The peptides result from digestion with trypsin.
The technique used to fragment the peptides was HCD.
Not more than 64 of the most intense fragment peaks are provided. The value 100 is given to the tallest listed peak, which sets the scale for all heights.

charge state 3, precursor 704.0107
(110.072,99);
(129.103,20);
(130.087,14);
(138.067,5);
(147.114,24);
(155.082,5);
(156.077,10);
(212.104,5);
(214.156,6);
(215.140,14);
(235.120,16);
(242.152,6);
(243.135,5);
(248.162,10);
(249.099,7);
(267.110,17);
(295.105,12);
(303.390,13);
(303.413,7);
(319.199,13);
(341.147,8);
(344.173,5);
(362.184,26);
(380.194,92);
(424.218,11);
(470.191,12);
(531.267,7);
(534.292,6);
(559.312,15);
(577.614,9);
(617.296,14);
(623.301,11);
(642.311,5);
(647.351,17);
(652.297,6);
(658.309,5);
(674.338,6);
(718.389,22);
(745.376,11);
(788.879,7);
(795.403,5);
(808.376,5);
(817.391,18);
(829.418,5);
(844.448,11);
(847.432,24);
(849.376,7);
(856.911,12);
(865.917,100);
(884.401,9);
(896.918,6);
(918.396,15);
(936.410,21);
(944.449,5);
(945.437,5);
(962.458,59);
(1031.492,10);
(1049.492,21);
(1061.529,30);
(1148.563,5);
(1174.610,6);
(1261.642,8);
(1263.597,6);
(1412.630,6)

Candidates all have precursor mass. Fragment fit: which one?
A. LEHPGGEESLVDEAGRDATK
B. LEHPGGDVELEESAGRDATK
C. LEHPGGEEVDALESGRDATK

A: LEHPGGEESLVDEAGRDATK.

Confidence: 0.99
Peaks accounted for: 110.072 = immonium H | 129.103 = y1-H2O | 130.087 = y1-NH3 | 147.114 = y1 | 155.082 = int. PG | 212.104 = int. PGG | 215.140 = a2 | 235.120 = int. HP | 243.135 = b2 | 248.162 = y2 | 249.099 = int. EH-H2O | 267.110 = int. EH | 319.199 = y3 | 341.147 = int. PGGE | 362.184 = b3-H2O | 380.194 = b3 | 424.218 = y8^2+ | 470.191 = int. PGGEE | 531.267 = y10^2+ | 577.614 = y17^3+ | 623.301 = y18^3+ | 647.351 = y6 | 718.389 = y7 | 788.879 = y15^2+ | 817.391 = y16^2+ | 829.418 = y8-H2O | 847.432 = y8 | 849.376 = b8 | 856.911 = y17-H2O^2+ | 865.917 = y17^2+ | 918.396 = b9-H2O | 936.410 = b9 | 944.449 = y9-H2O | 945.437 = y9-NH3 | 962.458 = y9 | 1031.492 = b10-H2O | 1049.492 = b10 | 1061.529 = y10 | 1148.563 = b11 | 1174.610 = y11 | 1261.642 = y12 | 1263.597 = b12